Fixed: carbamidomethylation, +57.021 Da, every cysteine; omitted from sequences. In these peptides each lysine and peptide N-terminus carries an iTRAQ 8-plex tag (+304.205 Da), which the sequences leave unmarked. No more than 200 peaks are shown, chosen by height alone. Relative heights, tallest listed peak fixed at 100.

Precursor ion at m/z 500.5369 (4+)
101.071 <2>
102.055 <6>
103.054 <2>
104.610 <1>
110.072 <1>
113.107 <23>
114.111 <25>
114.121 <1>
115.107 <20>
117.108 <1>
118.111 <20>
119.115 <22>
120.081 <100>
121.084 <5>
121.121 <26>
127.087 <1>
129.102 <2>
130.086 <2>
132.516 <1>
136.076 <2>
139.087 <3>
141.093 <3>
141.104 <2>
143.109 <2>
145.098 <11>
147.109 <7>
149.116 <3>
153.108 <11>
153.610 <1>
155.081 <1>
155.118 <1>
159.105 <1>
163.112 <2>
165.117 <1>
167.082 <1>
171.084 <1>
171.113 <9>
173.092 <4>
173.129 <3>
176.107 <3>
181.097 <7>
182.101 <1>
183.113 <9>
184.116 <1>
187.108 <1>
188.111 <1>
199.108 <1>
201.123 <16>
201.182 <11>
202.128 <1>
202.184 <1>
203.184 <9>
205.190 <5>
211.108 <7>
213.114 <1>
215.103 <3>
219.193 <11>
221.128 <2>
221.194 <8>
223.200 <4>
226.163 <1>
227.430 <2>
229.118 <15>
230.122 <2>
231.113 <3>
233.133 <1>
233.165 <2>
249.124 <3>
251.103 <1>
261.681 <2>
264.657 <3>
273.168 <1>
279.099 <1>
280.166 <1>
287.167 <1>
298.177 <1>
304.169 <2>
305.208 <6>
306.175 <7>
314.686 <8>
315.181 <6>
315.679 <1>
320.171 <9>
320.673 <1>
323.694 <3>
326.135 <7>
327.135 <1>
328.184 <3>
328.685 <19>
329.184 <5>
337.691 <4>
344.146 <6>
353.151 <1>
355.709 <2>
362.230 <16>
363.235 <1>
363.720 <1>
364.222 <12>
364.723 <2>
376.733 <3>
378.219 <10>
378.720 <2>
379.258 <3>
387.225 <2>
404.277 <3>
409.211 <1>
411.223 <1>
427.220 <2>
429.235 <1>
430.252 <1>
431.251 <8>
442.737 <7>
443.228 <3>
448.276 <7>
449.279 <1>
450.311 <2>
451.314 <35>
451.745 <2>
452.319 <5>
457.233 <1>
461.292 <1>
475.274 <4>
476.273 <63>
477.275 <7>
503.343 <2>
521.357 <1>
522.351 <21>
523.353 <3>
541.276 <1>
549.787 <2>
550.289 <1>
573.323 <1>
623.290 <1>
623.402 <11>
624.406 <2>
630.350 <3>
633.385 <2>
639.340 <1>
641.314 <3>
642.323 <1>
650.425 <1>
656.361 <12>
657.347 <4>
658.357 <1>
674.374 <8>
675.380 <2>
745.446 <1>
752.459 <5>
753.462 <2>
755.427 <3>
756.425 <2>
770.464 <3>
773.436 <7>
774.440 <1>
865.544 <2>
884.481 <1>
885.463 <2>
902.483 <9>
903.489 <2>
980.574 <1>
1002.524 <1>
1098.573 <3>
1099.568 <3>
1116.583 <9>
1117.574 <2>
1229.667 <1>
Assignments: 102.055 Imm-E; 113.107 tag reporter; 114.111 tag reporter; 114.121 tag reporter; 115.107 tag reporter; 117.108 tag reporter; 118.111 tag reporter; 119.115 tag reporter; 121.121 tag reporter; 226.163 y1(2+); 261.681 y2(2+); 305.208 tag ion; 328.184 internal-VEV; 362.230 b1; 363.235 b1 isotope; 376.733 y4-H2O(2+); 448.276 a2; 449.279 a2 isotope; 451.314 y1; 452.319 y1 isotope; 476.273 b2; 477.275 b2 isotope; 522.351 y2; 523.353 y2 isotope; 573.323 b3; 623.402 y3; 624.406 y3 isotope; 656.361 b4-H2O; 657.347 b4-NH3; 674.374 b4; 675.380 b4 isotope; 745.446 a5; 752.459 y4-H2O; 753.462 y4-H2O isotope; 755.427 b5-H2O; 756.425 b5-H2O isotope; 770.464 y4; 773.436 b5; 774.440 b5 isotope; 865.544 y5-H2O; 884.481 b6-H2O; 885.463 b6-NH3; 902.483 b6; 903.489 b6 isotope; 980.574 y6-H2O; 1098.573 b8-H2O; 1099.568 b8-H2O isotope; 1116.583 b8; 1229.667 b9
Likeliest peptide: GNPTVEVDLFTAK
Estimated confidence: 0.99
Modified residues: only the fixed ones; Molecular formula: C76[13C]14H147N21[15N]2O27; Mass error: -3.1 ppm; Bonds covered: 11 of 12; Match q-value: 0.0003

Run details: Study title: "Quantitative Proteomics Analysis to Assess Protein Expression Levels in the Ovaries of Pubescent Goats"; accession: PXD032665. The sample was taken from Capra hircus. Conditions of this sample: strain: Anhui white goat; material: ovary; itraq mix: prepubertal and pubertal ovaries. Digestion of the proteins employed trypsin. Source instrument: Q Exactive HF.